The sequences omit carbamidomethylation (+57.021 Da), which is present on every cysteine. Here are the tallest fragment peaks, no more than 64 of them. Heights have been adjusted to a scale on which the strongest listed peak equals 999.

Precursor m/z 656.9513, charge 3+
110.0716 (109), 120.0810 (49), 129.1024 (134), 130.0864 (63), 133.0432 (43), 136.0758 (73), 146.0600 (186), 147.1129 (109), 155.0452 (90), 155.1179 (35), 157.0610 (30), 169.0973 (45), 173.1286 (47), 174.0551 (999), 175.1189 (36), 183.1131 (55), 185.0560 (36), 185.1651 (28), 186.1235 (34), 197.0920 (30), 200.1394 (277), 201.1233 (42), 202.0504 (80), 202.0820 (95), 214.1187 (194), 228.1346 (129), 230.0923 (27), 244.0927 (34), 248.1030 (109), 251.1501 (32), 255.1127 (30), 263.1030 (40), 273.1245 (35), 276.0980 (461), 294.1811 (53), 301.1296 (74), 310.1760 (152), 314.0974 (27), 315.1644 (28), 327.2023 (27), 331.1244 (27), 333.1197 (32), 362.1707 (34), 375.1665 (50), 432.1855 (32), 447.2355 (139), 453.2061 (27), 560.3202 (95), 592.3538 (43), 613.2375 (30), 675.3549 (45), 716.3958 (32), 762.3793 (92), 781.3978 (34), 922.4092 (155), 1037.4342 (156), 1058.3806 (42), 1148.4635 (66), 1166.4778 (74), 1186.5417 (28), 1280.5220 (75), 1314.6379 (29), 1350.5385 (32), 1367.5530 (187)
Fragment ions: b2 at 276.0980 | y11 at 1367.5530 | y8 at 1037.4342 | y7 at 922.4092 | y2 at 310.1760 | y3 at 447.2355 | y1-H2O at 129.1024 | immonium H at 110.0716 | a2 at 248.1030 | y1 at 147.1129 | y4 at 560.3202 | y6 at 762.3793 | y10 at 1280.5220 | y9 at 1166.4778 | immonium Y at 136.0758 | y9-H2O at 1148.4635 | y1-NH3 at 130.0864 | b3 at 375.1665 | immonium C(cam) at 133.0432 | y11-NH3 at 1350.5385 | int(W[Dioxidation]VN) at 432.1855 | int(NIS) at 315.1644 | int(SDLH) at 453.2061 | int(SNE) at 331.1244 | int(VNI) at 327.2023
Best match: GW[Dioxidation]VNISNEDCSDLHYK (high)
PTMs: dioxidation on W2; Intensity explained: 44%

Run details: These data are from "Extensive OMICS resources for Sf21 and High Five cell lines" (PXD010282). The study's record names Spodoptera frugiperda and Trichoplusia ni. Sample conditions: strain: Sf21; material: cells; extract: tryptic peptides, high pH reversed-phase prefractionated; method: MaxQuant Andromeda peak list, HCD FTMS. The protease used was trypsin. The software merged each recognised isotope cluster into one peak at charge 1.